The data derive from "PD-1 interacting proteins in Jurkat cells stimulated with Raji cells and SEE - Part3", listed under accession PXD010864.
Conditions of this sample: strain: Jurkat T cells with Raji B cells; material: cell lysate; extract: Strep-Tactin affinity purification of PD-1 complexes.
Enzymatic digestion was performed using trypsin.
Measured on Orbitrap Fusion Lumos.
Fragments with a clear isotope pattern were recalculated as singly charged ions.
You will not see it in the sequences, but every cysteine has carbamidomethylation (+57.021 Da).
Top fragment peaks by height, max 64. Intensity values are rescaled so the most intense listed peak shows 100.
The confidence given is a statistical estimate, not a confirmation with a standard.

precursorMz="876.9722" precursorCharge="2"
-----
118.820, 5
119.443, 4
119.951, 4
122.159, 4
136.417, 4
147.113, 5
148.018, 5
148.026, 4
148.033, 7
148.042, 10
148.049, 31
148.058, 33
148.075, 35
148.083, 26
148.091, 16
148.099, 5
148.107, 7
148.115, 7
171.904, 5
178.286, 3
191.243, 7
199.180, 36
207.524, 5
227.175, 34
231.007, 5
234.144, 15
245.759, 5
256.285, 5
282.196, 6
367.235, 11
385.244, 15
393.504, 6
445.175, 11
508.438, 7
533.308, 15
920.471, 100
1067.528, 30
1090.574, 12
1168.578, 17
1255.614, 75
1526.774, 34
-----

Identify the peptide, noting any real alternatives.
ILASLSTFQQMWISK [99%]

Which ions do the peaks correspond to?
147.11 (y1+) | 234.14 (y2+) | 533.31 (y4+) | 920.47 (y7+) | 1067.53 (y8+) | 1168.58 (y9+) | 1255.61 (y10+) | 1526.77 (y13+) | 227.18 (b2+) | 385.24 (b4+) | 367.24 (b4-H2O+) | 199.18 (a2+)

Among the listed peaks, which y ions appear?
y1, y2, y4, y7, y8, y9, y10 and y13.

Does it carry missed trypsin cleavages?
Count: 0.